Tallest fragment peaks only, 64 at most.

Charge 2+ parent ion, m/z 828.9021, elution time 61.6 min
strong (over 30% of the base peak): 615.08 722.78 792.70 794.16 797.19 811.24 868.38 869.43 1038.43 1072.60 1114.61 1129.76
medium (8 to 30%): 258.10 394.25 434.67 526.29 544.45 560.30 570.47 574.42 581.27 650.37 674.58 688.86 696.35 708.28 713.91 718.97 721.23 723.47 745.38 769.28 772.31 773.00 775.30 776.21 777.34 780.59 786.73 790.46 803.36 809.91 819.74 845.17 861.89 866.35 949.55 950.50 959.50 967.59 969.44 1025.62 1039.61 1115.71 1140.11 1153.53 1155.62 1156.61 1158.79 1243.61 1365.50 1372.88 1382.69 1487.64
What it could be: {"LVSNEFVAM[+15.9949]M[+15.9949]DLQK": "99%"}
PTMs: oxidation on M9 and oxidation on M10 | Calculated mass: 1655.7899 Da | Precursor mass error: -0.1 ppm | Bond coverage: 8 of 13 | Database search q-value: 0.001 | Precursor neutral mass: 1655.790 Da | Residues whose order the peaks leave open: L1-V2, S3-N4, M10-L12, Q13-K14
Annotation:
y2-NH3 258.10
y7 2+ 434.67
b5-NH3 526.29
y5 650.37
y12 2+ 722.78
y13 2+ or b7-NH3 772.31
y6 797.19
y7 868.38
y7 M+1 869.43
y8-H2O 949.55
y8-H2O M+1 950.50
y8 967.59
y9 1114.61
y9 M+1 1115.71
y10 1243.61
b12 1382.69

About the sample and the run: Protease for the digest: trypsin. Spectra were acquired by CID fragmentation. Fragment masses are of low resolution, good to about 0.5 m/z.